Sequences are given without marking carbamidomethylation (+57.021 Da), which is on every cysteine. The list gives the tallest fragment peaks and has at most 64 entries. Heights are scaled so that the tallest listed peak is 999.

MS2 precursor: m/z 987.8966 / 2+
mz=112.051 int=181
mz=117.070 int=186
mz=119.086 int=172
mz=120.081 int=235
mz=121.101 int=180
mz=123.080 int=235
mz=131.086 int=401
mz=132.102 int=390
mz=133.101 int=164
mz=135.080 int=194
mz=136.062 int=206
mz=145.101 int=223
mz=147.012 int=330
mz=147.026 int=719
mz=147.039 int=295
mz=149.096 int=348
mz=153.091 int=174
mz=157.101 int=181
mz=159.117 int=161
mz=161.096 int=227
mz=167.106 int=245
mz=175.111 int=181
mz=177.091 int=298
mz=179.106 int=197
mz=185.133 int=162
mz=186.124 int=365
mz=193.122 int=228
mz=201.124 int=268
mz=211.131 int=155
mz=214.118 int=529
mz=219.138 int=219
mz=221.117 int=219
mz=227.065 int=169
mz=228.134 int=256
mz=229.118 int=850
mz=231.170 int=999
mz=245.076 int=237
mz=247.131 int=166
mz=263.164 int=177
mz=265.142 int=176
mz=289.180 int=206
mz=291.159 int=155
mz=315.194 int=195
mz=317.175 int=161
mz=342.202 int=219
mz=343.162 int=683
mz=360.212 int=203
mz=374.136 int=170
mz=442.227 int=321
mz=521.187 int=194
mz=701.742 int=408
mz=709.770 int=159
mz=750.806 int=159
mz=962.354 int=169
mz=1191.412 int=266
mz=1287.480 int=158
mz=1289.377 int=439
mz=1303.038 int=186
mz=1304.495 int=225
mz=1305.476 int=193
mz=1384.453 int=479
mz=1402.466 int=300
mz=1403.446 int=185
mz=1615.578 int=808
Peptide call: EDFEEDS[Phospho]QDNINVEVI (99%)
Modifications: phosphorylation on S7
Elemental formula: C79H120N19O38P
Calculated mass: 1973.7779 Da
Precursor error: +0.4 ppm
Cleavages seen: 7 of 15
Source protein: G-protein coupled receptors family 1 profile domain-containing protein (A0A913XIJ9)
Location: 335-350
Species: Exaiptasia diaphana
Assignments:
imm(F): 120.081
y1: 132.102
b2-H2O: 227.065
y2: 231.170
b2: 245.076
y3-H2O: 342.202
int. DNI: 343.162
y3: 360.212
b3-H2O: 374.136
int. NVEV: 442.227
b4: 521.187
b10-H3PO4: 1191.412
b10: 1289.377
b11-H3PO4: 1304.495
b11-H2O: 1384.453
b11: 1402.466
b13: 1615.578

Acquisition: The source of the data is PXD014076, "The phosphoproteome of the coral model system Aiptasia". This one is from Exaiptasia diaphana. Experimental condition: material: whole anemones; extract: TiO2 phosphopeptide enrichment after high pH fractionation. The proteins had been digested by trypsin. Note that fragments of known charge are reported as if singly charged.